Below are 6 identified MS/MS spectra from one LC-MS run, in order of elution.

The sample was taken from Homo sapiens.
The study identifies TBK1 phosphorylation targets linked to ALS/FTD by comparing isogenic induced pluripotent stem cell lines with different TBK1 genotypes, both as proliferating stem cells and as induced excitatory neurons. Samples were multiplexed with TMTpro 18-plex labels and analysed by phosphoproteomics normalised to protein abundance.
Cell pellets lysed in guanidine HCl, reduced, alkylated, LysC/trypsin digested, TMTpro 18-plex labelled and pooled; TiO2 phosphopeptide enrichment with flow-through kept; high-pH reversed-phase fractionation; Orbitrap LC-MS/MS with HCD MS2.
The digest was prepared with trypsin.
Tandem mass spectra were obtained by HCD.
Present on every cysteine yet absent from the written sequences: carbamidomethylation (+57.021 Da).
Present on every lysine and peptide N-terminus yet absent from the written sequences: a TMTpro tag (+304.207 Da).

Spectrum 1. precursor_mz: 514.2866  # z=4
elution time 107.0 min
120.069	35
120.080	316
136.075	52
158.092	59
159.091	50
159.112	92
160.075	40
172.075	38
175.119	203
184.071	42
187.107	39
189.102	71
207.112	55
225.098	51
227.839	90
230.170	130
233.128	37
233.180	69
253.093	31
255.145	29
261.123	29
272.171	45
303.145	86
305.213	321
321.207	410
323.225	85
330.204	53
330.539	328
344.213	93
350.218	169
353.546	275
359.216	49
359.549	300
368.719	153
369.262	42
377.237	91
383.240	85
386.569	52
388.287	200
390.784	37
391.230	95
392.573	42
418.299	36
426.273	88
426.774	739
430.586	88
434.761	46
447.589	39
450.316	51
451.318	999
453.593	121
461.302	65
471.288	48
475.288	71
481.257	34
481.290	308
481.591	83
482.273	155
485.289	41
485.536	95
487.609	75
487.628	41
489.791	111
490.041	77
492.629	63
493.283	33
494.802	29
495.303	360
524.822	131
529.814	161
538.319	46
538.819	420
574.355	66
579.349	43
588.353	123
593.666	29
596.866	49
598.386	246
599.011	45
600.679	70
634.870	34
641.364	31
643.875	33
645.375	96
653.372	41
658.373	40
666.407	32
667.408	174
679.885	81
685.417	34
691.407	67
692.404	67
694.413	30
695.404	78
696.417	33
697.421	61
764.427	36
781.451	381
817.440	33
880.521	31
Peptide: KDHSVNS[Phospho]FK (very strong)
PTMs: phosphorylation on S7; Calculated mass: 2053.1179 Da; Precursor error: -0.3 ppm; Matched intensity: 51%; Bonds covered: 8 of 8; Residues the ladder does not order: none
Interpreted peaks: 451.318 = y1; 598.386 = y2; 369.262 = b1++; 426.774 = b2++; 495.303 = b3++; 330.539 = b3+++; 538.819 = b4++; 359.549 = b4+++; 588.353 = b5++; 392.573 = b5+++; 645.375 = b6++; 430.586 = b6+++; 667.408 = y3-H3PO4; 781.451 = y4-H3PO4; 391.230 = y4-H3PO4++; 880.521 = y5-H3PO4; 529.814 = b4-H2O++; 579.349 = b5-H2O++; 679.885 = b7-H3PO4++; 489.791 = p-H3PO4++++; 159.112 = int SV-CO; 187.107 = int SV; 225.098 = int HS; 253.093 = int DH; 120.080 = imm(F); 305.213 = cleaved tag; 490.041 = p-H3PO4++++ 13C

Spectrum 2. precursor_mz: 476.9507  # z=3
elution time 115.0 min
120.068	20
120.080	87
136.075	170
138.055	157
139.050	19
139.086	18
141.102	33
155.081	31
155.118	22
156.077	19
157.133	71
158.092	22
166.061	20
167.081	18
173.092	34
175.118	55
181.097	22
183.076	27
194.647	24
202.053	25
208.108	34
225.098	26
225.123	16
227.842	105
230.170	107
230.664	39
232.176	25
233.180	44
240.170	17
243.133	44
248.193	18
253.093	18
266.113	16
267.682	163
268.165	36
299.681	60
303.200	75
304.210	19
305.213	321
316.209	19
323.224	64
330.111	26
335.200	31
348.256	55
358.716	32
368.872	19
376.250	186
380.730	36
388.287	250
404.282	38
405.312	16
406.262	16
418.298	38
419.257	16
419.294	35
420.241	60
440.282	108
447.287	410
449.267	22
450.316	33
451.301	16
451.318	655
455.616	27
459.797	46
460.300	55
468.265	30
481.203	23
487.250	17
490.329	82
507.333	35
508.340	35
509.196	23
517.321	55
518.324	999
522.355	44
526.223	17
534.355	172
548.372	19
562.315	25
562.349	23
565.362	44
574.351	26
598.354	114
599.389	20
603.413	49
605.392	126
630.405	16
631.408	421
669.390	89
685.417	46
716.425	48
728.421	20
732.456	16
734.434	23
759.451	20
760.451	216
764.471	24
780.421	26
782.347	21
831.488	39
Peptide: AAALEAM[Oxidation]K (very strong)
PTMs: oxidation on M7; Calculated mass: 1427.8303 Da; Precursor error: -0.0 ppm; Matched intensity: 60%; Bonds covered: 7 of 7; Residues the ladder does not order: none
Interpreted peaks: 451.318 = y1; 598.354 = y2; 299.681 = y2++; 669.390 = y3; 335.200 = y3++; 376.250 = b1; 447.287 = b2; 518.324 = b3; 631.408 = b4; 760.451 = b5; 831.488 = b6; 534.355 = y2-CH4SO; 267.682 = y2-CH4SO++; 605.392 = y3-CH4SO; 303.200 = y3-CH4SO++; 734.434 = y4-CH4SO; 780.421 = y4-H2O; 348.256 = a1; 419.294 = a2; 490.329 = a3; 603.413 = a4; 732.456 = a5; 455.616 = p-CH4SO+++; 225.123 = int LE-H2O; 243.133 = int LE; 305.213 = cleaved tag

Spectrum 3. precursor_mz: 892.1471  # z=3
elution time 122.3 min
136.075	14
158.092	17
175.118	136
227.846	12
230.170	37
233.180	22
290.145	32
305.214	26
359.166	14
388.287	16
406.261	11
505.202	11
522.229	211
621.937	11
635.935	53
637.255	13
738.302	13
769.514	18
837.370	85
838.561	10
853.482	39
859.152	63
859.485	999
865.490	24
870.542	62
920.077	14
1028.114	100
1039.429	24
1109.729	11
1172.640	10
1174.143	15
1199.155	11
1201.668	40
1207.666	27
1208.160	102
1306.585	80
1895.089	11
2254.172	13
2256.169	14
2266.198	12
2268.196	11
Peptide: TKKPGISDVTDYS[Phospho]DR (very strong)
PTMs: phosphorylation on S13; Calculated mass: 2673.4196 Da; Precursor error: -0.1 ppm; Matched intensity: 81%; Bonds covered: 9 of 14; Residues the ladder does not order: P4-I6, S7-D8, T10-D11, Y12-S13
Interpreted peaks: 175.118 = y1; 290.145 = y2; 406.261 = b1; 838.561 = b2; 635.935 = b3++; 769.514 = b6++; 870.542 = b8++; 920.077 = b9++; 1028.114 = b11++; 158.092 = y1-NH3; 359.166 = y3-H3PO4; 522.229 = y4-H3PO4; 637.255 = y5-H3PO4; 738.302 = y6-H3PO4; 837.370 = y7-H3PO4; 1039.429 = y9-H3PO4; 1306.585 = y12-H3PO4; 1201.668 = b14-H3PO4++; 859.485 = p-H3PO4+++; 136.075 = imm(Y); 305.214 = cleaved tag

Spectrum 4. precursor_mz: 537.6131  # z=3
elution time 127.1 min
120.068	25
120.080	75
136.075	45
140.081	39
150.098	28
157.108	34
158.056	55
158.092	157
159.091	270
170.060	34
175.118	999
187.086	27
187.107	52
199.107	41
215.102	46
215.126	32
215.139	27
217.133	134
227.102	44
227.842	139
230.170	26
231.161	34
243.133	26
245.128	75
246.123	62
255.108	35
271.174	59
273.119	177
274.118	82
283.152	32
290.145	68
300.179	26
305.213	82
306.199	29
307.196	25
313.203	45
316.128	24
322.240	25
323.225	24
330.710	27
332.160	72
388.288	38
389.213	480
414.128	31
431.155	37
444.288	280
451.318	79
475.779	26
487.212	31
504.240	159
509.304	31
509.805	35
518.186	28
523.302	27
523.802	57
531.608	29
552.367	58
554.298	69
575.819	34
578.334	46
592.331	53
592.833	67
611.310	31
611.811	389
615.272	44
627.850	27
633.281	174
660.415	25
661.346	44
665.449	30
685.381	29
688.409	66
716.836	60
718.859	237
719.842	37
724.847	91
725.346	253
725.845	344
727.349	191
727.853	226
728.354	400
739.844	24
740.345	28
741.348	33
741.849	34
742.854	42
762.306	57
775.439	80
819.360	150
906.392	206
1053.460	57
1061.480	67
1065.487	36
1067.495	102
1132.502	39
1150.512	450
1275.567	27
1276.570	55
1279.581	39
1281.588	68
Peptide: RPFSWEDVDR (very strong)
PTMs: only the fixed ones; Calculated mass: 1609.8173 Da; Precursor error: +0.1 ppm; Matched intensity: 57%; Bonds covered: 9 of 9; Residues the ladder does not order: none
Interpreted peaks: 175.118 = y1; 290.145 = y2; 389.213 = y3; 504.240 = y4; 633.281 = y5; 819.360 = y6; 906.392 = y7; 1053.460 = y8; 1150.512 = y9; 231.161 = b1++; 554.298 = b6++; 611.811 = b7++; 661.346 = b8++; 718.859 = b9++; 157.108 = y1-H2O; 158.092 = y1-NH3; 273.119 = y2-NH3; 487.212 = y4-NH3; 615.272 = y5-H2O; 1132.502 = y9-H2O; 271.174 = b2-NH3++; 688.409 = b3-NH3; 775.439 = b4-NH3; 531.608 = p-H2O+++; 187.107 = int DV-CO; 215.102 = int DV; 217.133 = int PF-CO; 245.128 = int PF; 246.123 = int SW-CO; 274.118 = int SW; 316.128 = int WE; 332.160 = int PFS; 431.155 = int WED; 518.186 = int SWED; 762.306 = int PFSWED; 120.080 = imm(F); 159.091 = imm(W); 305.213 = cleaved tag

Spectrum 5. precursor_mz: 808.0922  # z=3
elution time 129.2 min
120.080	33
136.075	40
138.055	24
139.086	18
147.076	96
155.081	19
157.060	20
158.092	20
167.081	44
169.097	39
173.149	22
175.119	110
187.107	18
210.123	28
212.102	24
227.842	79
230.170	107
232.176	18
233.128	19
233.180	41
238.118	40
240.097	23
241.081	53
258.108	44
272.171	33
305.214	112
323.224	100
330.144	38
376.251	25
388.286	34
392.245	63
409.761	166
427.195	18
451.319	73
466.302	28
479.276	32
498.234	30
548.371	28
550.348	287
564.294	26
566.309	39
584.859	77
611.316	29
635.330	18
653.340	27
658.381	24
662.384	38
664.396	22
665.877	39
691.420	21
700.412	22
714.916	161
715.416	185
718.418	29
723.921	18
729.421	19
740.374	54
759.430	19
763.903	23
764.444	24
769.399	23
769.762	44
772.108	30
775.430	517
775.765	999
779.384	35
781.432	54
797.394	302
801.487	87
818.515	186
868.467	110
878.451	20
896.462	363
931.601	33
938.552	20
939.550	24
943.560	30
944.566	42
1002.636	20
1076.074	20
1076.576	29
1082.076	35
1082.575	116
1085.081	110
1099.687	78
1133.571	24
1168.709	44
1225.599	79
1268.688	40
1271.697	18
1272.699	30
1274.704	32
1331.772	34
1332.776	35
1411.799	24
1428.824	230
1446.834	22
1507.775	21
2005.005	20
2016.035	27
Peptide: SSSSSGVPYS[Phospho]PAIPNKR (very strong)
PTMs: phosphorylation on S10; Calculated mass: 2421.2550 Da; Precursor error: -0.1 ppm; Matched intensity: 68%; Bonds covered: 12 of 16; Residues the ladder does not order: P8-S10, P14-K16
Interpreted peaks: 175.119 = y1; 818.515 = y4; 409.761 = y4++; 931.601 = y5; 466.302 = y5++; 1002.636 = y6; 1099.687 = y7; 550.348 = y7++; 763.903 = y10++; 392.245 = b1; 479.276 = b2; 566.309 = b3; 653.340 = b4; 740.374 = b5; 797.394 = b6; 896.462 = b7; 158.092 = y1-NH3; 801.487 = y4-NH3; 1168.709 = y8-H3PO4; 584.859 = y8-H3PO4++; 1331.772 = y9-H3PO4; 1428.824 = y10-H3PO4; 714.916 = y10-H3PO4++; 764.444 = y11-H3PO4++; 635.330 = b4-H2O; 779.384 = b6-H2O; 878.451 = b7-H2O; 1225.599 = b10-H3PO4; 769.399 = a6; 868.467 = a7; 775.430 = p-H3PO4+++; 169.097 = int PA; 212.102 = int PN; 136.075 = imm(Y); 305.214 = cleaved tag; 715.416 = y10-H3PO4++ 13C; 775.765 = p-H3PO4+++ 13C; 1332.776 = y9-H3PO4 13C

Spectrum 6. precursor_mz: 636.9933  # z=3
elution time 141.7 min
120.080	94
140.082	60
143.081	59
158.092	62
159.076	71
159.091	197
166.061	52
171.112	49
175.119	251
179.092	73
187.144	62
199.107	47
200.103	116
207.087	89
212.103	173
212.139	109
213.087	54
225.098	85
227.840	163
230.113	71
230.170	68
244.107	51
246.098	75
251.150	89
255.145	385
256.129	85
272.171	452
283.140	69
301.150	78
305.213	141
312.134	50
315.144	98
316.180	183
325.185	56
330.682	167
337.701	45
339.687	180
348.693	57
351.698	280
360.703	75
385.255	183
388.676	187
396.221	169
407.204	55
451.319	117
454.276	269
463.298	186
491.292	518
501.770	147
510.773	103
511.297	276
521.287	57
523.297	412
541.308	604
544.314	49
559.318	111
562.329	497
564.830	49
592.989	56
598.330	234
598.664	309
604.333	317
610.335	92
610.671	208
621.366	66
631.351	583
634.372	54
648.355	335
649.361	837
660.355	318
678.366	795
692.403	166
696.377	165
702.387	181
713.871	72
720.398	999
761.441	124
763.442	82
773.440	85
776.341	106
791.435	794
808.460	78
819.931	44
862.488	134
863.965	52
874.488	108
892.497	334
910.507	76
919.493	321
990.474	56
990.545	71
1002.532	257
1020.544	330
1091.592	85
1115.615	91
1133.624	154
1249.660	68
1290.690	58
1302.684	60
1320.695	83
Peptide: WASAAQTIHSS[Phospho]LPR (strong)
PTMs: phosphorylation on S11; Calculated mass: 1907.9580 Da; Precursor error: +0.1 ppm; Matched intensity: 66%; Bonds covered: 11 of 13; Residues the ladder does not order: H9-S11
Interpreted peaks: 175.119 = y1; 272.171 = y2; 385.255 = y3; 776.341 = y6; 388.676 = y6++; 990.474 = y8; 491.292 = b1; 562.329 = b2; 649.361 = b3; 720.398 = b4; 791.435 = b5; 919.493 = b6; 1020.544 = b7; 1133.624 = b8; 158.092 = y1-NH3; 255.145 = y2-NH3; 454.276 = y4-H3PO4; 541.308 = y5-H3PO4; 678.366 = y6-H3PO4; 339.687 = y6-H3PO4++; 892.497 = y8-H3PO4; 1091.592 = y10-H3PO4; 1249.660 = y12-H3PO4; 1320.695 = y13-H3PO4; 544.314 = b2-H2O; 631.351 = b3-H2O; 702.387 = b4-H2O; 1002.532 = b7-H2O; 1115.615 = b8-H2O; 713.871 = b11-H3PO4++; 463.298 = a1; 621.366 = a3; 692.403 = a4; 763.442 = a5; 604.333 = p-H3PO4+++; 143.081 = int AA; 159.076 = int AS; 200.103 = int AQ; 207.087 = int HS-H2O; 212.103 = int QT-H2O; 225.098 = int HS; 230.113 = int QT; 251.150 = int IH; 283.140 = int AQT-H2O; 301.150 = int AQT; 159.091 = imm(W); 305.213 = cleaved tag